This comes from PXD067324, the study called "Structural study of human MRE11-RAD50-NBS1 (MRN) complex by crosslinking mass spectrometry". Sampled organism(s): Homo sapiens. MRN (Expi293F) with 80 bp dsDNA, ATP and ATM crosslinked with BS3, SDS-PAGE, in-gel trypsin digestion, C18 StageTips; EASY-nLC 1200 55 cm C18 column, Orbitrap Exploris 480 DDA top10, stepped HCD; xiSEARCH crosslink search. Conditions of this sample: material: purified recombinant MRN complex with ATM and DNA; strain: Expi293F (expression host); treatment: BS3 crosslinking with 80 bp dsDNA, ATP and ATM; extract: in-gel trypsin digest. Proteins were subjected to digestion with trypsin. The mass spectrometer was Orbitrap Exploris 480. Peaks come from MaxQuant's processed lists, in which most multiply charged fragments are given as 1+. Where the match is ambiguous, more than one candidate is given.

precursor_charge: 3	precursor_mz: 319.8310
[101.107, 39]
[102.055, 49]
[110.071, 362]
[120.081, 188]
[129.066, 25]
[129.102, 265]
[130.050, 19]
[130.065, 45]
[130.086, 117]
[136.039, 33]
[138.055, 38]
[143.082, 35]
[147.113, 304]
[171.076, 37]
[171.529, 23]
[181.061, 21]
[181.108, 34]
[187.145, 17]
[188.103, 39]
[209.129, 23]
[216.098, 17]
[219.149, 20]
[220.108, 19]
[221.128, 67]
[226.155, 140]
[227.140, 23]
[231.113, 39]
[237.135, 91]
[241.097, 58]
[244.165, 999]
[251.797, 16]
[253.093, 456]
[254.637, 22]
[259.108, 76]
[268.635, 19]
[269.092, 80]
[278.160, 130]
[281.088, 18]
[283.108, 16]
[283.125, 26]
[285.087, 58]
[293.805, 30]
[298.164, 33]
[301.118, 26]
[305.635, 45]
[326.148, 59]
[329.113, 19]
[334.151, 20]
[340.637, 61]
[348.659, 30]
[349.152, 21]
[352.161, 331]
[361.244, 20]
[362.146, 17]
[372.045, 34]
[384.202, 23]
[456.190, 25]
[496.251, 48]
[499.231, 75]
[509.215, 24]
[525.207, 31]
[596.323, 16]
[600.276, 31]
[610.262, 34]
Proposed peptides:
1. NTFVHDPK [0.98]
Mods: none | Monoisotopic mass: 956.4716 Da | Precursor error: -0.4 ppm | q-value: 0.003 | Source protein: DNA repair protein RAD50 (RAD50, Q92878) | Residues: 64-71 | Organism: Homo sapiens | Peptide ends: one end was not made by the enzyme | Residues the ladder does not order: N1-T2, H5-D6
Explained peaks:
147.11 y1
244.17 y2
496.25 y4
298.16 y5(2+)
216.10 b2
129.10 y1-H2O
130.09 y1-NH3
226.16 y2-H2O
227.14 y2-NH3
348.66 b6-H2O(2+)
349.15 b6-NH3(2+)
188.10 a2
237.14 internal VH
253.09 internal HD
352.16 internal VHD
384.20 internal FVH
499.23 internal FVHD
101.11 imm K
110.07 imm H
120.08 imm F